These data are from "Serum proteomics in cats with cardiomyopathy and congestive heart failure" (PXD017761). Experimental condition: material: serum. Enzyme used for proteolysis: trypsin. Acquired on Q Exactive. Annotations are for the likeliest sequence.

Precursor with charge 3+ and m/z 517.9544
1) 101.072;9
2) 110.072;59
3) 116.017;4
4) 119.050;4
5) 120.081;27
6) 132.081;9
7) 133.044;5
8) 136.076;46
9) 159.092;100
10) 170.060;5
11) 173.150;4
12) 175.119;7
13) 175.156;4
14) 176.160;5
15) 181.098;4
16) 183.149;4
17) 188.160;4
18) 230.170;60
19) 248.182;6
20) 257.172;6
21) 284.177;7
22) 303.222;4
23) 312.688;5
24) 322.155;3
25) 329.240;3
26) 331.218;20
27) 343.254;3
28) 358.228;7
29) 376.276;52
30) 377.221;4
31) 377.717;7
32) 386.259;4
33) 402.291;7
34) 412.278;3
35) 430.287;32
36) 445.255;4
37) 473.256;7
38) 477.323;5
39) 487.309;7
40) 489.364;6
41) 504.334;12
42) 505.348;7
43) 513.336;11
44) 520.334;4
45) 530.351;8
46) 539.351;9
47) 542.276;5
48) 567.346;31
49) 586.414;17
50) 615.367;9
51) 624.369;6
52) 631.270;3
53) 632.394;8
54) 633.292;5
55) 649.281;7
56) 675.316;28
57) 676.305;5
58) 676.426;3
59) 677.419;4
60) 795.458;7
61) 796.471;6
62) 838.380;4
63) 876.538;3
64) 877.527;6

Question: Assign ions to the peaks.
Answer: 376.276 y1 +K[TMT6plex], 489.364 y2 +I, 586.414 y3 +P, 473.256 b2 +[TMT6plex]-EN, 675.316 b4 +SD, 838.380 b5 +Y, 542.276 b3-H2O, 331.218 a1, 101.072 imm Q, 136.076 imm Y, 230.170 tag ion

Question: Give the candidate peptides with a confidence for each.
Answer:
1. [TMT6plex]-ENSDYQPIK[TMT6plex]: confident

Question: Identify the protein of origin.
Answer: Complement C5 (C5, A0ABI7X0N2), residues 1121 to 1129.

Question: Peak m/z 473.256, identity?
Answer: The m/z 473.256 peak is b2, meaning the first 2 residues (EN), charge 1+.

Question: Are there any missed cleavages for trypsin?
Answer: It has none.